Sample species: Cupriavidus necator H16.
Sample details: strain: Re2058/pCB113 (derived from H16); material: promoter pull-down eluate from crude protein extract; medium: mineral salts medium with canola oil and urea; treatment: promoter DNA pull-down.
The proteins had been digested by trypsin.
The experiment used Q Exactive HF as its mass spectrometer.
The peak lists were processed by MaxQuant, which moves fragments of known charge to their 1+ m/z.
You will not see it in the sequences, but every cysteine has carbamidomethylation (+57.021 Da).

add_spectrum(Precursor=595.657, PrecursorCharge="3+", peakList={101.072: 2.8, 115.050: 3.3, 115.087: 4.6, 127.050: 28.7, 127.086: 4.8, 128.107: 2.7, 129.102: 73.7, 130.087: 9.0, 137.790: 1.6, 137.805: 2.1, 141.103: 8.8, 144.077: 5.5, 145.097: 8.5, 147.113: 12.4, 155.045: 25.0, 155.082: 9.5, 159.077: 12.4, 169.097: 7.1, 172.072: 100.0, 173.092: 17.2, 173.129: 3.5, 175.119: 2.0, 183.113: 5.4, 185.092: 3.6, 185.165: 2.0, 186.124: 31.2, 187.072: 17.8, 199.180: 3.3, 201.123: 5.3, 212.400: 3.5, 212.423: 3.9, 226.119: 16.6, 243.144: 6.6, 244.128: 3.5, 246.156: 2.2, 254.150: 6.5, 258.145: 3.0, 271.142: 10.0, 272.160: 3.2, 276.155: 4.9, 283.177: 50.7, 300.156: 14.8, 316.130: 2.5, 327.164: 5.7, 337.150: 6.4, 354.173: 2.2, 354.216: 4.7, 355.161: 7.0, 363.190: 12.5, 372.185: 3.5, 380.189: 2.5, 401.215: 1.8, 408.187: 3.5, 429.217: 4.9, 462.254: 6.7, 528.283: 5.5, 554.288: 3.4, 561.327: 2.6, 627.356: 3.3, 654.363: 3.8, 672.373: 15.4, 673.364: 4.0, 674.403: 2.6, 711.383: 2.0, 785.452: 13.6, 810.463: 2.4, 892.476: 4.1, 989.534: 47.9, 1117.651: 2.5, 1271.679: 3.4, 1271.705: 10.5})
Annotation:
PG-28 internal 127.086
y1-18 129.102
y1-17 130.087
AP-28 internal 141.103
a2 144.077
y1 147.113
b2-17 155.045
PG internal 155.082
AP internal 169.097
b2 172.072
y3-18(2+) 173.092
VT-28 internal 173.129
VT-18 internal 183.113
PS internal 185.092
GK internal 186.124
VT internal 201.123
APG internal 226.119
a3 243.144
TAA internal 244.128
y2-18 258.145
b3 271.142
y5-18(2+) 272.160
y2 276.155
PGK internal 283.177
PSM internal 316.130
b4-18 354.173
APGK internal 354.216
b4-17 355.161
y3 363.190
b4 372.185
PSML internal 429.217
y4 462.254
PSMLV internal 528.283
y5 561.327
y12-18(2+) 627.356
y6 674.403
y8 892.476
y9 989.534
y12 1271.705
Leading candidate: GNVTAAPGKPSMLVVSEK (0.99)
Formula: C77H133N21O25S
Cleavages seen: 12 of 17
Protein match: Integral membrane protein involved in cell shape determination (H16_A0484, Q0KED7)
Precursor neutral mass: 1783.949 Da
Residues whose order the peaks leave open: G1-N2, P7-K9, S11-M12